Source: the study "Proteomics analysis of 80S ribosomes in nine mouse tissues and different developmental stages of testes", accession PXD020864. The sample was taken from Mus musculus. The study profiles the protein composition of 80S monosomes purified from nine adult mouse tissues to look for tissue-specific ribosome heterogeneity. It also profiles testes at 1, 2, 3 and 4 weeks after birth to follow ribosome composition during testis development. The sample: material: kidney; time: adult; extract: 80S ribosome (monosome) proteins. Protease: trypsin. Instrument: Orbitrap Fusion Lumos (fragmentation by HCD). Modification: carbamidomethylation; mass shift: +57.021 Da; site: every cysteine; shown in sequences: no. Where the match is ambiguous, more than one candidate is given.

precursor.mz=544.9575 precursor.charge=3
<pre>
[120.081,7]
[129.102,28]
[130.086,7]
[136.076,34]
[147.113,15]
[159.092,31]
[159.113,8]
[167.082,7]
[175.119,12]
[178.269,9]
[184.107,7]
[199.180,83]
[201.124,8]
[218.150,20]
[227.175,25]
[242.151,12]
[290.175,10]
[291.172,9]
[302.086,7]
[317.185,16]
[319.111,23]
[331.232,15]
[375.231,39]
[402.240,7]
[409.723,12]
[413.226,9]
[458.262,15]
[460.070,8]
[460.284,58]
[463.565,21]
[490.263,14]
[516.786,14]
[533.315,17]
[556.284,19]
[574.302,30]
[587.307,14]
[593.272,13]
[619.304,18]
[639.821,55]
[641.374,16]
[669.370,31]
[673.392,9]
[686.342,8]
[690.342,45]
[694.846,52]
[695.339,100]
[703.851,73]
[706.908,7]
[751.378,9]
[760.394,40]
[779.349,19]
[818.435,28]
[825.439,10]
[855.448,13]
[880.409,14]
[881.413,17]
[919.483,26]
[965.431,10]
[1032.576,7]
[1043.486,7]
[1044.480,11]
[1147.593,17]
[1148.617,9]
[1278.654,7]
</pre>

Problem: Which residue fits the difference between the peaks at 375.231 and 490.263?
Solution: gap=115.032; residue=aspartate (D); residue mass=115.027

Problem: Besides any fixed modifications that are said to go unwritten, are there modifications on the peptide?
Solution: No, none.

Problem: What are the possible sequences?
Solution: {"LLQMDLTKAEDISR": "99%"}

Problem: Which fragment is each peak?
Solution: 695.34 -> y12-NH3++, 199.18 -> a2, 703.85 -> y12++, 639.82 -> y11++, 694.85 -> y12-H2O++, 690.34 -> y6, 760.39 -> y13++, 375.23 -> y3, 574.30 -> y10++, 818.44 -> y7, 919.48 -> y8, 227.18 -> b2, 619.30 -> y5, 1147.59 -> y10, 458.26 -> internal DLTK, 490.26 -> y4, 516.79 -> y9++, 242.15 -> internal LQ, 409.72 -> y7++, 175.12 -> y1, 751.38 -> y13-H2O++, 201.12 -> internal IS, 1032.58 -> y9

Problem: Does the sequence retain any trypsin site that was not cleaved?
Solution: The missed-cleavage count is 1, with no cut after K8.

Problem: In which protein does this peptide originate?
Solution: 11-beta-hydroxysteroid dehydrogenase type 2 (Hsd11b2, P51661), residues 134 to 147.